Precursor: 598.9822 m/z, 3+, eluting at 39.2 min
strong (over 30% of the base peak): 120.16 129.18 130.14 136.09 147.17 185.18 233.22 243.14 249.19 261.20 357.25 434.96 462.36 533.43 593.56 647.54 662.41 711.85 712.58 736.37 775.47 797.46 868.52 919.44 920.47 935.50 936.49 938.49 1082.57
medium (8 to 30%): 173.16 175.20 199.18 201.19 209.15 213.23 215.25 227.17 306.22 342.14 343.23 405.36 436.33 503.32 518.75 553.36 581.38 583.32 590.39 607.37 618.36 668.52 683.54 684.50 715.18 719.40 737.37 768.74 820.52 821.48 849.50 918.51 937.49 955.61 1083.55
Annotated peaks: none
Top candidate: unidentified
Measured neutral mass: 1793.925 Da

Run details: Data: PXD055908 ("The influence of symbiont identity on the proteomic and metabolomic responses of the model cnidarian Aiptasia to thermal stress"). Organism(s): Exaiptasia diaphana. The study asks how the identity of the dinoflagellate symbiont (native Breviolum minutum versus non-native Symbiodinium microadriaticum or Durusdinium trenchii) shapes the host proteome and metabolome response of the anemone Aiptasia to heat stress. Inoculated anemones were kept at control temperature or ramped to 32 °C, with 5 replicate jars per symbiont and temperature, and the host fraction was analysed. Sample conditions: material: host tissue fraction (symbionts removed). Peptides were produced with trypsin as the protease. Spectra from Orbitrap Fusion Lumos, fragmentation method HCD. Fragment m/z values are accurate only to about 0.5.